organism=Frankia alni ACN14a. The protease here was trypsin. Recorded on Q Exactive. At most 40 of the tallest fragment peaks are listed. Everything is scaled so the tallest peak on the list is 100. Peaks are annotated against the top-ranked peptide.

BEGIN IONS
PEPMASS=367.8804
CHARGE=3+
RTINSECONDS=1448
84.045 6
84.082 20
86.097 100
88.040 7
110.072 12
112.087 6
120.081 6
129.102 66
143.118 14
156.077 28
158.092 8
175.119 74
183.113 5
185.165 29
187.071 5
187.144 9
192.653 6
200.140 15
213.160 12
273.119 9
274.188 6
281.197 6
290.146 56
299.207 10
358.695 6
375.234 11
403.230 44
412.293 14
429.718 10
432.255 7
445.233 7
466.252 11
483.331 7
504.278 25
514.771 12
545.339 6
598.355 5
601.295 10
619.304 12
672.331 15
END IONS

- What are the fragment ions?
  84.082 imm(K-NH3), 86.097 imm(L/I), 88.040 imm(D), 112.087 imm(R-NH3), 158.092 y1-NH3, 175.119 y1, 183.113 b2-NH3, 185.165 int(VL-CO), 187.071 int(AD), 200.140 b2, 213.160 int(VL), 273.119 y2-NH3, 281.197 b3-H2O, 290.146 y2, 299.207 b3, 403.230 y3, 412.293 b4, 483.331 b5, 504.278 y4, 598.355 b6, 601.295 y5-H2O, 619.304 y5, 672.331 y6-H2O

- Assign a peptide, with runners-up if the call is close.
  AKVLADTLDR - 99%

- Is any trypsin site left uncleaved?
  Number missed: 1, directly after K2.

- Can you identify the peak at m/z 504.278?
  m/z 504.278 is due to y4, that is, the last 4 residues (TLDR), charge 1+.

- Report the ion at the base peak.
  The ion imm(L/I) gives the peak at m/z 86.097; it corresponds to the immonium ion of leucine or isoleucine.